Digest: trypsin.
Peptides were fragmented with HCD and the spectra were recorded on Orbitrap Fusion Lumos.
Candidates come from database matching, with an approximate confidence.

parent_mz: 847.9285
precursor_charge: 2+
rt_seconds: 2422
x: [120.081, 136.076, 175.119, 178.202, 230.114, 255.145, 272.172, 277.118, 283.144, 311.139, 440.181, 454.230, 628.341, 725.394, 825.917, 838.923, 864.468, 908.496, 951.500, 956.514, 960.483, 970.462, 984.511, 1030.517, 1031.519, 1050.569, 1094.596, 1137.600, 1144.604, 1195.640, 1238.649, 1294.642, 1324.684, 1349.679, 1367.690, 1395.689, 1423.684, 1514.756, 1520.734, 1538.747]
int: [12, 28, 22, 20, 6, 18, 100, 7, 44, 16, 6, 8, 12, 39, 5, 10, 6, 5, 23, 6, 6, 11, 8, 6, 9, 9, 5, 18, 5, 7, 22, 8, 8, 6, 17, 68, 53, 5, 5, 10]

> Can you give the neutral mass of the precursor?
Subtract 1.00728 from the m/z and multiply the result by 2: 1693.842 Da.

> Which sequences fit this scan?
YFETSVSRPGLGEPR
Est. probability: 99%

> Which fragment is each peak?
Imm-F = 120.081, Imm-Y = 136.076, y1 = 175.119, y2-NH3 = 255.145, y2 = 272.172, int FE = 277.118, a2 = 283.144, b2 = 311.139, b3 = 440.181, int PGLGE = 454.230, y6 = 628.341, y7 = 725.394, precursor-H2O++ = 838.923, y8-NH3 = 864.468, y9-NH3 = 951.500, b8 = 970.462, y10-NH3 = 1050.569, y11-NH3 = 1137.600, y12-NH3 = 1238.649, b12 = 1294.642, y13-NH3 = 1367.690, a13 = 1395.689, b13 = 1423.684, y14-NH3 = 1514.756, b14 = 1520.734